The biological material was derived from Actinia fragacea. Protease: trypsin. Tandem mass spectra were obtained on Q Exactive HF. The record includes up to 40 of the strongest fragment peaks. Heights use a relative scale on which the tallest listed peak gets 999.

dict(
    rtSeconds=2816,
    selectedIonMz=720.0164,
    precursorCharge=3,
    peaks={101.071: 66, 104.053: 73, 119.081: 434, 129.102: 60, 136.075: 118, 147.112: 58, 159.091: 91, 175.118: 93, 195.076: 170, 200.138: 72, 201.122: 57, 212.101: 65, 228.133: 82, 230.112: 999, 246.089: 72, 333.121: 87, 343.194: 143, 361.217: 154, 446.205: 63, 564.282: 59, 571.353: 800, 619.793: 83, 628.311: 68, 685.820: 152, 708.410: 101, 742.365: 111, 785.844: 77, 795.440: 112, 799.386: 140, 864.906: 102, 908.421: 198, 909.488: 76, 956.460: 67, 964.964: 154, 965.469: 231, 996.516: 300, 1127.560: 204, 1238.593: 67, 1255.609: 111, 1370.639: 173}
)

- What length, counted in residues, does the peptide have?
  It contains 19 residues.

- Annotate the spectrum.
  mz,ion
175.118,y1 +R
361.217,y3 +SV
571.353,y5 +PI
708.410,y6 +H
795.440,y7 +S
909.488,y8 +N
996.516,y9 +S
1127.560,y10 +M
564.282,y10++
1255.609,y11 +Q
628.311,y11++
1370.639,y12 +D
685.820,y12++
742.365,y13++ +L
799.386,y14++ +N
864.906,y15++ +M
908.421,y16++ +S
964.964,y17++ +L
230.112,b2 +TQ
343.194,b3 +L
1238.593,y11-NH3
619.793,y11-NH3++
212.101,b2-H2O
200.138,internal NL-CO
201.122,internal LS
228.133,internal NL
246.089,internal MN
333.121,internal SMN
446.205,internal LSMN
101.071,immonium Q
104.053,immonium M
965.469,y17++ iso1

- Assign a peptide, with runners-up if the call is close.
  1. TQLSMNLDQMSNSHPISVR, probability 0.99

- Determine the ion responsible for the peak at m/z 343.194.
  Identity of m/z 343.194: b3 - the first 3 residues (TQL), charge 1+.

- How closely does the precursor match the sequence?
  Computed m/z 720.0175, giving -1.5 ppm error.

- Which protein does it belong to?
  Glutamyl aminopeptidase-like (LOC116299876, A0A6P8IDN8, Actinia tenebrosa), residues 488 to 506.